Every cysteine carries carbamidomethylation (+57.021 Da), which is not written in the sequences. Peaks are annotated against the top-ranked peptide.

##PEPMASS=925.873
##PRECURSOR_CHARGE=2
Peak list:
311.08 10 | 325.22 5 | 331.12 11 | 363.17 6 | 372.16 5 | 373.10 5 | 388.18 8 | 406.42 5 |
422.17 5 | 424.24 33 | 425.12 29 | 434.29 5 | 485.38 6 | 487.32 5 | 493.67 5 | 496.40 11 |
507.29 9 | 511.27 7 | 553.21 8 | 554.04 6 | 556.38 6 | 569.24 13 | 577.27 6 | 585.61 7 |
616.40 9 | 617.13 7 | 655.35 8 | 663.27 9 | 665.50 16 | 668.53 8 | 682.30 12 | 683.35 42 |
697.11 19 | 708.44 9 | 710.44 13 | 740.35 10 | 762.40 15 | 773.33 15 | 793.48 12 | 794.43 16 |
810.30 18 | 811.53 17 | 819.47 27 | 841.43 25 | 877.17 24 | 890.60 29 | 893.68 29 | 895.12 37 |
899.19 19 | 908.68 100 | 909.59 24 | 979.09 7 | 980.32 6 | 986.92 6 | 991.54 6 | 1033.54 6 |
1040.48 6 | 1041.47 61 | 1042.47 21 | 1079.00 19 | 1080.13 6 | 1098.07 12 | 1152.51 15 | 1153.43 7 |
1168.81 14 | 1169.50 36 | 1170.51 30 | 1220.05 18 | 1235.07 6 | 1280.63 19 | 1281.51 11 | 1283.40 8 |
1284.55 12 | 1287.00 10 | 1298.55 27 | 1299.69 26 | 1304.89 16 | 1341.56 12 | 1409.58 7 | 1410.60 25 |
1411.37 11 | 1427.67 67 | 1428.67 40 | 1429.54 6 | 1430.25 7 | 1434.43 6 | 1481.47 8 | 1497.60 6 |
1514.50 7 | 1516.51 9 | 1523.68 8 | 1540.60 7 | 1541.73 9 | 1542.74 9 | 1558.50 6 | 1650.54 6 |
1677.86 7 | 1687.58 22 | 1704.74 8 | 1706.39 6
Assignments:
1427.67,y12
1041.47,y9
683.35,y6
1428.67,y12 isotope
1169.50,y10
424.24,y3 or b3
1170.51,y10 isotope
1298.55,y11
1299.69,y11 isotope
1410.60,y12-NH3 or b12-NH3
1687.58,b14-NH3
1042.47,y9 isotope
810.30,b6
1152.51,y10-NH3
793.48,b6-NH3 or y7-H2O
682.30,b5
311.08,b2
553.21,b4
1704.74,b14
1523.68,y13-NH3
1283.40,b10
1514.50,b13
1540.60,y13
511.27,y4
1153.43,y10-NH3 isotope
1040.48,b8
1497.60,b13-NH3
Likeliest peptide: M(+15.99)YIEEQDDQDGSSW(+3.99)K (probable)
Modifications: oxidation on M1 and oxidation to kynurenine on W14; Molecular formula: C76H111N19O33S; Calculated monoisotopic mass: 1849.7312 Da; Bonds covered: 11 of 14; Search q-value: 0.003; Protein match: Remodeling and spacing factor 1 (RSF1, Q96T23); Location: 175-189

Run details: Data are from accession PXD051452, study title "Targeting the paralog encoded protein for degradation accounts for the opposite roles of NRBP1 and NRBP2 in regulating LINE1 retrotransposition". Sampled organism(s): Homo sapiens. Sample details: strain: MCF-7; material: cells; extract: immunoprecipitate, in-gel trypsin digest. Proteins were digested with trypsin. The fragment scans are low resolution (about ±0.5 m/z).